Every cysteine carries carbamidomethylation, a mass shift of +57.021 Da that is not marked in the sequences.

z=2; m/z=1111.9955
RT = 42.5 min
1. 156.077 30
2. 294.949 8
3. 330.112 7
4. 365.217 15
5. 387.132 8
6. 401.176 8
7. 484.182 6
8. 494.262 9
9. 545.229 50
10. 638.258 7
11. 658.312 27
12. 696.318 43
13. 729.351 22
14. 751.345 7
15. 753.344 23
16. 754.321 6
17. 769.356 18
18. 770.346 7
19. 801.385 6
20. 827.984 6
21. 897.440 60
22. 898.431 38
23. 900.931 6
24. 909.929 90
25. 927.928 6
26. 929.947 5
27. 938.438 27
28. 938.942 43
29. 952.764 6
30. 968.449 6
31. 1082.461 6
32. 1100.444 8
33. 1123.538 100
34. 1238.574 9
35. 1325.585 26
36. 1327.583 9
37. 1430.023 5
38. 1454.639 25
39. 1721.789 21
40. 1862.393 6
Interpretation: ESMGPPGLESDPEPAALGSSSAH, 0.99
Formula: C92H143N25O37S; Error: -1.5 ppm; Intensity explained: 77%; Backbone bonds with an ion: 13 of 22; Species: Homo sapiens; Neutral mass: 2221.976 Da; Order not shown by the fragments: E1-M3, P6-L8, P12-E13, P14-A15, G18-S19, S20-A22
Assignments:
y1+: 156.077
b3-H2O+: 330.112
int PPGL: 365.217
b4-H2O+: 387.132
y4+: 401.176
b5-H2O+: 484.182
int PPGLE: 494.262
y6+: 545.229
b7-H2O+: 638.258
y7+: 658.312
y8+: 729.351
b8-H2O+: 751.345
b8+: 769.356
y10+: 897.440
y19-H2O++: 900.931
y19++: 909.929
y20++: 938.438
y20++ M+1: 938.942
b11+: 1100.444
y12+: 1123.538
y13+: 1238.574
y14+: 1325.585
y15+: 1454.639
y18+: 1721.789

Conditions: This sample is of Homo sapiens origin. The peptide ions were fragmented by HCD.